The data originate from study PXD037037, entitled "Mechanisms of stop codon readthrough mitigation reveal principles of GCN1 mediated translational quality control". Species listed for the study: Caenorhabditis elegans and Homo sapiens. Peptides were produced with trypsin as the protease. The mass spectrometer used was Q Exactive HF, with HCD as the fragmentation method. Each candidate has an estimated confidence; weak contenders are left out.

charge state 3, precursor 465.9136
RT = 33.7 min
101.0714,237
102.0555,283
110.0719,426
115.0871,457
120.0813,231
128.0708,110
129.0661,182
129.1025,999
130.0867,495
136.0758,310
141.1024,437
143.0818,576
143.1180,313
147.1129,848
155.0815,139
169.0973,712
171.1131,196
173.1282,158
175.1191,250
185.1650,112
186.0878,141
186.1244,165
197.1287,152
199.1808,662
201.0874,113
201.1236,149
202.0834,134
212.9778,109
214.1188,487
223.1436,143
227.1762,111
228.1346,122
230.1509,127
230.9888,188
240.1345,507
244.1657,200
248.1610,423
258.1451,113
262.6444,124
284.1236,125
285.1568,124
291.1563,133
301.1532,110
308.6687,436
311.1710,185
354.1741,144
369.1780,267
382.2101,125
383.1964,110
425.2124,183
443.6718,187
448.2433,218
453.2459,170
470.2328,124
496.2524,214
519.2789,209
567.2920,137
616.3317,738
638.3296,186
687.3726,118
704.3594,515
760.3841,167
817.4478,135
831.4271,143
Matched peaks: 147.1129 -> y1; 248.1610 -> y2; 448.2433 -> y4; 519.2789 -> y5; 616.3317 -> y6; 308.6687 -> y6++; 687.3726 -> y7; 143.0818 -> b2; 214.1188 -> b3; 285.1568 -> b4; 382.2101 -> b5; 453.2459 -> b6; 638.3296 -> b9; 129.1025 -> y1-H2O; 130.0867 -> y1-NH3; 230.1509 -> y2-H2O; 115.0871 -> a2; 186.1244 -> a3; 186.0878 -> internal-AGG; 240.1345 -> internal-AAP; 311.1710 -> internal-AAAP; 369.1780 -> internal-PAAE; 425.2124 -> internal-PAAGGA; 102.0555 -> Imm-E
Putative IDs:
1. AAAAPAAGGAAPAAETK [near certain, 99%]
Molecular formula: C59H98N18O21 | Calculated monoisotopic mass: 1394.7154 Da | Precursor mass error: +2.6 ppm | Intensity explained: 50% | Protein match: Large ribosomal subunit protein P1 (rplp-1, P91913) | Taxon: Caenorhabditis elegans | Measured neutral mass: 1394.719 Da | Stretches of unproven order: A7-G9, A14-E15